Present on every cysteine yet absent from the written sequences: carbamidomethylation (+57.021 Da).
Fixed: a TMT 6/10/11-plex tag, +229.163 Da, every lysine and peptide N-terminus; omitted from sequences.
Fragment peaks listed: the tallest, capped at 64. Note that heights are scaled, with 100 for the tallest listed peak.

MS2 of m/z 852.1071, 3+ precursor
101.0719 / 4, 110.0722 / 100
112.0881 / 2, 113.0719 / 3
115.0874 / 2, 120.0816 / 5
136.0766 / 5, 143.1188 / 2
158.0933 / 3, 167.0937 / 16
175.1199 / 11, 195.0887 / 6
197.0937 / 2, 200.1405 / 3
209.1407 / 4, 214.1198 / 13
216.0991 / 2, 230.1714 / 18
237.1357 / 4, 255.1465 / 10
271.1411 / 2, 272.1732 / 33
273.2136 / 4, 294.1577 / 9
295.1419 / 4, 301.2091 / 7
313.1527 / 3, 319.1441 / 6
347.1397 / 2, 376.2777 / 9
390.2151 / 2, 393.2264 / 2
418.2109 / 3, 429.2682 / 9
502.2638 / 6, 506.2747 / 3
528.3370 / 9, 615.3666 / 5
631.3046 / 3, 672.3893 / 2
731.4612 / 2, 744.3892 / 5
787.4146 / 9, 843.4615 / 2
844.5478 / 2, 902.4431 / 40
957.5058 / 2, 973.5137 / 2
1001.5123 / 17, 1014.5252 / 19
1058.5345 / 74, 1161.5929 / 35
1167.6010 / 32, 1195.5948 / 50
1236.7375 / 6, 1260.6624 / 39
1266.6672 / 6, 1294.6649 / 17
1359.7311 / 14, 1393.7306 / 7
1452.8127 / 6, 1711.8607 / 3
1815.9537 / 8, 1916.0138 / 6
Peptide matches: {"AQVSGDDVGHVVFGNVIQ(+0.98)TEPR": 0.99}
PTMs: deamidation on Q18; Calculated mass: 2553.3026 Da; Error: -1.2 ppm; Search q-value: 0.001
Assigned peaks:
- immonium Q, 101.0719
- immonium H, 110.0722
- immonium R-NH3, 112.0881
- immonium F, 120.0816
- y1-NH3, 158.0933
- int GH-CO, 167.0937
- y1, 175.1199
- int GH, 195.0887
- int HV-CO, 209.1407
- int NV, 214.1198
- tag ion, 230.1714
- int HV, 237.1357
- y2-NH3, 255.1465
- int GNV, 271.1411
- y2, 272.1732
- a1, 273.2136
- int VGH, 294.1577
- b1, 301.2091
- int VGHV, 393.2264
- int VFGN, 418.2109
- b2, 429.2682
- y4, 502.2638
- b3, 528.3370
- b4, 615.3666
- y5, 631.3046
- b5, 672.3893
- y6, 744.3892
- b6, 787.4146
- y7, 843.4615
- b7, 902.4431
- y8, 957.5058
- a8, 973.5137
- b8, 1001.5123
- y9, 1014.5252
- b9, 1058.5345
- y10, 1161.5929
- a10, 1167.6010
- b10, 1195.5948
- y11, 1260.6624
- a11, 1266.6672
- b11, 1294.6649
- y12, 1359.7311
- b12, 1393.7306
- b15, 1711.8607

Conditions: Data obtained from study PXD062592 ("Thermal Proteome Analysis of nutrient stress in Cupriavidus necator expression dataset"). Material from Cupriavidus necator H16 was analysed. Digestion protease: trypsin. Acquired on Q Exactive. Multiply charged fragments may be listed at their singly charged m/z, since the data were charge-deconvoluted.